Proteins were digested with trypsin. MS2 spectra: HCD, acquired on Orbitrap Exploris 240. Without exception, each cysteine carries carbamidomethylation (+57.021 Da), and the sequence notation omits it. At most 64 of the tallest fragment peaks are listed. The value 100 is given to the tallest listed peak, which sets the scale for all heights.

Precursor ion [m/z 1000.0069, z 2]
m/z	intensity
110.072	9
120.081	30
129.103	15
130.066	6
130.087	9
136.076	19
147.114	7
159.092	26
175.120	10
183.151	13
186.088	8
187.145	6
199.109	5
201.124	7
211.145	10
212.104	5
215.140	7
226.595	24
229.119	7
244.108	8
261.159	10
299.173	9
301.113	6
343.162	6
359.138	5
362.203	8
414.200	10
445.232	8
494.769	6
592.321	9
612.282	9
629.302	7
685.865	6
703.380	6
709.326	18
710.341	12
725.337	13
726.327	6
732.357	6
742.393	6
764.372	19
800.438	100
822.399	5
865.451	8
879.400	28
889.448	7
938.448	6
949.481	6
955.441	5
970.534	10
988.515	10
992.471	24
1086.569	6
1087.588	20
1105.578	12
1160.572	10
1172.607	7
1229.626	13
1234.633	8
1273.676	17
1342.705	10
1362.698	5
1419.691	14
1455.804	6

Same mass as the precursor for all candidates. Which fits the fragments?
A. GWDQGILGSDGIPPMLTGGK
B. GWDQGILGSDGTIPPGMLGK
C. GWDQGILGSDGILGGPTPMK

Answer: A
The counts of b and y ions that match are 12 for A, 8 for B and 9 for C.

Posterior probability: 0.99
Assignments:
800.438 y(8)
159.092 W immonium
129.103 y(1)-H2O
1229.626 y(13)
970.534 y(10)
1342.705 y(14)
261.159 y(3)
414.200 int DQGI
299.173 int QGI
130.087 y(1)-NH3
244.108 b(2)
362.203 y(4)
1172.607 y(12)
147.114 y(1)
703.380 y(7)
1455.804 y(15)
359.138 b(3)